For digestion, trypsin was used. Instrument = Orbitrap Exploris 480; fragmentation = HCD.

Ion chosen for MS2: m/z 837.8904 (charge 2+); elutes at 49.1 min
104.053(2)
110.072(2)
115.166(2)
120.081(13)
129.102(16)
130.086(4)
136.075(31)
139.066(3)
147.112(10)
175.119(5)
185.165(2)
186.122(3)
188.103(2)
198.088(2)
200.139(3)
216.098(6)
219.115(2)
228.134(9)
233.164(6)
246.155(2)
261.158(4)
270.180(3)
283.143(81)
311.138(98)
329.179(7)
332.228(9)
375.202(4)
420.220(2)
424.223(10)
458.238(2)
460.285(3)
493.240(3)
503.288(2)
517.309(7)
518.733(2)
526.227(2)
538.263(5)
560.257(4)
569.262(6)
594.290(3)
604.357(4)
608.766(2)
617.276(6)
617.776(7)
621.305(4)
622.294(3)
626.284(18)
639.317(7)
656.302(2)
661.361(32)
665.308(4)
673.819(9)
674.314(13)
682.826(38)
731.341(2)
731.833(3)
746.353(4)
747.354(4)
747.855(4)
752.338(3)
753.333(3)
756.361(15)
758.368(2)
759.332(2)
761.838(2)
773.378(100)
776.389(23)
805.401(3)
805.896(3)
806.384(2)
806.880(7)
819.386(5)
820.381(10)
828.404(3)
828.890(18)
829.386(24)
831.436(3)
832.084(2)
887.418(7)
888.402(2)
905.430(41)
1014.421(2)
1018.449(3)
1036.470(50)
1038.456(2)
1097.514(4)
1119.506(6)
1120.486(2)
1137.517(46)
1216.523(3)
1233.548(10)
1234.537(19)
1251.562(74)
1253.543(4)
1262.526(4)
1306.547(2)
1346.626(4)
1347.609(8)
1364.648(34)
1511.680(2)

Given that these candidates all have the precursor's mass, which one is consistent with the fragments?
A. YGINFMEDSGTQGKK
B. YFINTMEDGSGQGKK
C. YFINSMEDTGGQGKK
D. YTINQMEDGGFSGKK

Select B (YFINTMEDGSGQGKK).

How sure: very high
Peak assignments: M immonium at 104.053 | F immonium at 120.081 | y1-H2O at 129.102 | y1-NH3 at 130.086 | Y immonium at 136.075 | y1 at 147.112 | internal GK at 186.122 | internal NT-CO at 188.103 | internal NT-H2O at 198.088 | internal IN-CO at 200.139 | internal NT at 216.098 | internal IN at 228.134 | internal FI-CO at 233.164 | internal FI at 261.158 | a2 at 283.143 | b2 at 311.138 | internal INT at 329.179 | y3 at 332.228 | internal FIN at 375.202 | b3 at 424.223 | y4 at 460.285 | y5 at 517.309 | b4 at 538.263 | y11-H2O^2+ at 560.257 | y11^2+ at 569.262 | y12-H2O^2+ at 617.276 | y12-NH3^2+ at 617.776 | b5-H2O at 621.305 | y12^2+ at 626.284 | b5 at 639.317 | y7 at 661.361 | y13-H2O^2+ at 673.819 | y13-NH3^2+ at 674.314 | y13^2+ at 682.826 | y14-H2O^2+ at 747.354 | y14-H2O^2+ isotope at 747.855 | b6-H2O at 752.338 | b6-NH3 at 753.333 | y14^2+ at 756.361 | y8 at 776.389 | p-H2O^2+ at 828.890 | p-NH3^2+ at 829.386 | y9-H2O at 887.418 | y9-NH3 at 888.402 | y9 at 905.430 | b8 at 1014.421 | y10 at 1036.470 | y11-H2O at 1119.506 | y11-NH3 at 1120.486 | y11 at 1137.517 | y12-H2O at 1233.548 | y12-NH3 at 1234.537 | y12 at 1251.562 | y13-H2O at 1346.626 | y13-NH3 at 1347.609 | y13 at 1364.648